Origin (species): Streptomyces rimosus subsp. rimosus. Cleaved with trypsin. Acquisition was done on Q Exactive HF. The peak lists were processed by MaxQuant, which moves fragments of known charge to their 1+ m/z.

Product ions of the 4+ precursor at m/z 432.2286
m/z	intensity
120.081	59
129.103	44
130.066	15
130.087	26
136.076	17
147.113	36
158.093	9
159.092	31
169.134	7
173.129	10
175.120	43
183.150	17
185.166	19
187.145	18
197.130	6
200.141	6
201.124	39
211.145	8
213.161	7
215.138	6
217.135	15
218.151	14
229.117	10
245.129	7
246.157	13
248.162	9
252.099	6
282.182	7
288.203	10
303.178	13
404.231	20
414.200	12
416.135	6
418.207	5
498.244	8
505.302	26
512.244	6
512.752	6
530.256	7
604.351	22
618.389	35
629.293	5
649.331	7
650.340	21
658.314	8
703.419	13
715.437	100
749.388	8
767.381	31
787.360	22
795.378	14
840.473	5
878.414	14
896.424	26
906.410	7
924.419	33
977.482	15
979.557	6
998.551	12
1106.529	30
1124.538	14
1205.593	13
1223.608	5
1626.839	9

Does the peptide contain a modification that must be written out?
No, none.

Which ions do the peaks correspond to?
129.103 (y(1)-H2O+), 201.124 (a(2)+), 147.113 (y(1)+), 159.092 (W immonium), 130.087 (y(1)-NH3+), 604.351 (y(5)+), 404.231 (y(3)+), 218.151 (y(2)+), 703.419 (y(6)+), 1205.593 (b(11)-H2O+), 998.551 (y(9)+), 229.117 (b(2)+), 1626.839 (y(14)+), 749.388 (y(13)++), 200.141 (y(2)-H2O+), 512.244 (b(9)++), 1223.608 (b(11)+), 840.473 (y(7)+)

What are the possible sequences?
#1 VELDRDTGHVTVWAK | confident

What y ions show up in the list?
y1, y2, y3, y5, y6, y7, y9, y13 and y14.

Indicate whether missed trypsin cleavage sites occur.
n = 1; after R5.

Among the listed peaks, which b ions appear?
b2, b9 and b11.